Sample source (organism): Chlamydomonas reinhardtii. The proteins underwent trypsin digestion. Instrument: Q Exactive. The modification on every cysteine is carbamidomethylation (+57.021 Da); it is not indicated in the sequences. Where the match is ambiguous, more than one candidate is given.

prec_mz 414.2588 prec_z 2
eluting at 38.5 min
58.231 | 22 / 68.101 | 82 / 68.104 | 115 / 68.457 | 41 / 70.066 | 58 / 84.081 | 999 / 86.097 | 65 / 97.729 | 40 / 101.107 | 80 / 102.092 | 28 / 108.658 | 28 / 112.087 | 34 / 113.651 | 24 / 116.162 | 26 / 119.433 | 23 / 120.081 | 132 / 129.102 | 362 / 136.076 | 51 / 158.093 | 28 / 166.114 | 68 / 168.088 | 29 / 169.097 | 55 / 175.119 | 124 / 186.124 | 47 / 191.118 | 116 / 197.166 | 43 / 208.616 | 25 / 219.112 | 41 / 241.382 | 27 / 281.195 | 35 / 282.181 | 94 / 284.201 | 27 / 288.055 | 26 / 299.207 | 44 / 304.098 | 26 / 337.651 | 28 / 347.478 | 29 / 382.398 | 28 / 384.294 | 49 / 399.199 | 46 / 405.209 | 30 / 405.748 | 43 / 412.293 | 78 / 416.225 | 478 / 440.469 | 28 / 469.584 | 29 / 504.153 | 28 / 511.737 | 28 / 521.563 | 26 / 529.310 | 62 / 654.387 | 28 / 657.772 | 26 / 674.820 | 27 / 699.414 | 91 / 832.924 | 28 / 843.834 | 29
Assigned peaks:
ion	m/z
immonium K-NH3	84.081
y4	416.225
y1	175.119
b3-NH3	282.181
y7	699.414
a1	101.107
b4	412.293
immonium L/I	86.097
y5	529.310
immonium P	70.066
b2-NH3	169.097
a4	384.294
b2	186.124
y4-NH3	399.199
b3	299.207
parent-NH3^2	405.748
b3-H2O	281.195
immonium R-NH3	112.087
y1-NH3	158.093
y4^2	208.616
Possible identities:
  KGLLPGSR, 99%
PTMs: none | Explained intensity: 59% | Cleavages seen: 5 of 7 | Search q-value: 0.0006 | Protein's organism: Chlamydomonas reinhardtii | Precursor neutral mass: 826.503 Da | Order not fixed by the main ion series: P5-S7